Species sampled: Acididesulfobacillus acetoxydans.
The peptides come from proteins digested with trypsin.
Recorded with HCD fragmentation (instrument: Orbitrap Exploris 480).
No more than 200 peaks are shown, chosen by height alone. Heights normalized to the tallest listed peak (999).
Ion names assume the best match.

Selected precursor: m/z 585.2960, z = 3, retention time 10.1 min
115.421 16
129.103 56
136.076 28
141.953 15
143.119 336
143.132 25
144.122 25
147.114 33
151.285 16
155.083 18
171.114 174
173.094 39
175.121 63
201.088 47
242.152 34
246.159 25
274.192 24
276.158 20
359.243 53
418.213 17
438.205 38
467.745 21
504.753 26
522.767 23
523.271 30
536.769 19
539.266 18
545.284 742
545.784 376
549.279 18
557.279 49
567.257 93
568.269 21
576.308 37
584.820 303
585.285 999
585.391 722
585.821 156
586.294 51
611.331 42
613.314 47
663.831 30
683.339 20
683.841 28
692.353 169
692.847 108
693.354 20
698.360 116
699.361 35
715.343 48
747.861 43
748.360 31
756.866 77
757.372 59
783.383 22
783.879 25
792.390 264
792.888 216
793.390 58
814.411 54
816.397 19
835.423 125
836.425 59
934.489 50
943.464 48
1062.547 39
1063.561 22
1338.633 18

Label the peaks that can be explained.
immonium Y (136.076), a2 (143.119), a2 M+1 (144.122), b2 (171.114), int(AE-CO) (173.094), y1 (175.121), int(AE) (201.088), b3 (242.152), y2 (246.159), y3 (359.243), y7 2+ (418.213), y8 2+ (467.745), y9-H2O 2+ (522.767), y9-NH3 2+ (523.271), y5 (611.331), y10 2+ (613.314), y11 2+ (663.831), y12-H2O 2+ (683.339), y12-NH3 2+ (683.841), y12 2+ (692.353), y6 (698.360), y6 M+1 (699.361), y13-H2O 2+ (747.861), y13-H2O 2+ M+1 (748.360), y13 2+ (756.866), y13 2+ M+1 (757.372), y14-H2O 2+ (783.383), y14-NH3 2+ (783.879), y14 2+ (792.390), y14 2+ M+1 (792.888), y14 2+ M+2 (793.390), y7 (835.423), y7 M+1 (836.425), y8 (934.489), y9 (1062.547)

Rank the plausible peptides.
1. AVAEGTYQVHSHDIAR (confidence 0.99)

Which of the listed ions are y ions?
y1, y2, y3, y5, y6, y7, y8, y9, y10, y11, y12, y13 and y14.

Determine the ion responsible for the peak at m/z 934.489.
It is y8 at m/z 934.489: the last 8 residues (VHSHDIAR), charge 1+.

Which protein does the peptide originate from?
Anti-sigma-28 factor, FlgM (DEACI_2047, A0A8S0X1K0), residues 68 to 83.

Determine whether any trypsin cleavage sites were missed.
None were missed.